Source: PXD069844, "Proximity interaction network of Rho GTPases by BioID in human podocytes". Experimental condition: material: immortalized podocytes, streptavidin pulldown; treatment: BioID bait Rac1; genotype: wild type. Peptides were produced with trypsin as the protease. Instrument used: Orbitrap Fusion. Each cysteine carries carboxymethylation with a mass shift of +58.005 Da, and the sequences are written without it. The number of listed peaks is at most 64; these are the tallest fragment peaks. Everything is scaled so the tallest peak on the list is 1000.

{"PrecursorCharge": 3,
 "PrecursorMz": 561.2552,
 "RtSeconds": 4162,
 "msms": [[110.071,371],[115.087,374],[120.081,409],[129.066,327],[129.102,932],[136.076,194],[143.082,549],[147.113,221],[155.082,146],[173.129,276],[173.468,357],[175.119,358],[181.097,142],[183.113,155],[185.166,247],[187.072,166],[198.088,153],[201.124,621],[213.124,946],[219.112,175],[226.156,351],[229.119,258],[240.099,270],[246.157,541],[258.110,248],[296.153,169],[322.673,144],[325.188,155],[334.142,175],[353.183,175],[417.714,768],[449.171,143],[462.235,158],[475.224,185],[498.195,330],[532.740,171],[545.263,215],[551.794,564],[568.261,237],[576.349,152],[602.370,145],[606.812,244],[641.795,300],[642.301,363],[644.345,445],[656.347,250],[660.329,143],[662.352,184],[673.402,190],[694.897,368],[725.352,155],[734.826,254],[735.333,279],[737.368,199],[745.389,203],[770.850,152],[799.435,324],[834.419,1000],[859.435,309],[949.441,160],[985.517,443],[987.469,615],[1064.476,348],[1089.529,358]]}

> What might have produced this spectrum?
AAAGEFADDPCSSVKR, probability 99%

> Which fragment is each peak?
115.087 a2, 120.081 Imm-F, 143.082 b2, 175.119 y1, 240.099 internal-AGE-18, 258.110 internal-AGE, 334.142 internal-GEF, 417.714 y7^2, 449.171 internal-FADD, 475.224 y8^2, 532.740 y9^2, 568.261 y10^2, 576.349 y5, 641.795 y11^2, 642.301 y11^2 M+1, 734.826 y13^2, 735.333 y13^2 M+1, 737.368 y6, 834.419 y7, 949.441 y8, 1064.476 y9

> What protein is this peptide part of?
Catenin alpha-1 (CTNNA1, P35221), residues 106 to 121.

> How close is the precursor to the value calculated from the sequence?
We calculate m/z 561.2544, so the error is +1.4 ppm.